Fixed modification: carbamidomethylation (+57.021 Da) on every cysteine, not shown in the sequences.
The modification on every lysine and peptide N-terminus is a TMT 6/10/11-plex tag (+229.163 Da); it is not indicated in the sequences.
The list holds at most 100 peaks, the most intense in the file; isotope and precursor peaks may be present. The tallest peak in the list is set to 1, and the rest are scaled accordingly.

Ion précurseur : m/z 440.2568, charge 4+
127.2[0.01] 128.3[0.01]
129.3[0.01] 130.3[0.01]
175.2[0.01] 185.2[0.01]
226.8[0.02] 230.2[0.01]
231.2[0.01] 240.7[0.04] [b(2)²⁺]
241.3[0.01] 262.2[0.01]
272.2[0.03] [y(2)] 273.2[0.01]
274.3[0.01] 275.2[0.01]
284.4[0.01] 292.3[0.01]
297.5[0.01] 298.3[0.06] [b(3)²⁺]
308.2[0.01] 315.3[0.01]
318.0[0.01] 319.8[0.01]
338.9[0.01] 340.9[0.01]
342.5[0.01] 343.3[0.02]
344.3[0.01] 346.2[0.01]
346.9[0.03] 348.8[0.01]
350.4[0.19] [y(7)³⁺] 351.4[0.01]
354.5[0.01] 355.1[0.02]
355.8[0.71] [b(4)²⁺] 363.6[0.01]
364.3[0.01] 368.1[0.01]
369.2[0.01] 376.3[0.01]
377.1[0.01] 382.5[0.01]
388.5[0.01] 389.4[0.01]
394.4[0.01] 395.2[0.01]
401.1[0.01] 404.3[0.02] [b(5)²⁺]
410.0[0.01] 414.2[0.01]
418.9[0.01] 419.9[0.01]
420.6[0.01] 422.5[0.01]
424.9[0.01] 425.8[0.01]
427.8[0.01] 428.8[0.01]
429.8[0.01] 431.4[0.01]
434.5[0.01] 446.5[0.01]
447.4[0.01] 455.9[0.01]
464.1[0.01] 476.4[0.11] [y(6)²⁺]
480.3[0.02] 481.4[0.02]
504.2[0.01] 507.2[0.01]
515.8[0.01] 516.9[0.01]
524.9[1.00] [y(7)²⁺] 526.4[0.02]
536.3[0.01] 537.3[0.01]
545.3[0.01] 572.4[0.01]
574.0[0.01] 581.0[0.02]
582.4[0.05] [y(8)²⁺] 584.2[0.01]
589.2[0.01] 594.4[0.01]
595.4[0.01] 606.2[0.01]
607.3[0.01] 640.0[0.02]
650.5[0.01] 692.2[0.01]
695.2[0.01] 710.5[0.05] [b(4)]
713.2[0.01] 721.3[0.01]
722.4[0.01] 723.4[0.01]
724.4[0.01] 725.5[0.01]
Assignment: LHDDPPQKPPR
Est. probability: 99%
Other contenders: none
Modifications: only the fixed ones
Calculated mass: 1756.9990 Da
Precursor mass error: -0.5 ppm
Explained intensity: 79%
Backbone bonds with an ion: 5 of 10
Observed mass: 1756.998 Da

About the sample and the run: Species listed for the study: Homo sapiens and Mus musculus. Conditions of this sample: material: hippocampus; tmt channels: Ubqln2 knockout and wild type littermates mixed; method: TMT10-plex SPS-MS3, Orbitrap Fusion; fraction: 4. Proteins were subjected to digestion with trypsin. MS/MS fragmentation: CID. Fragment tolerance: 0.5 m/z.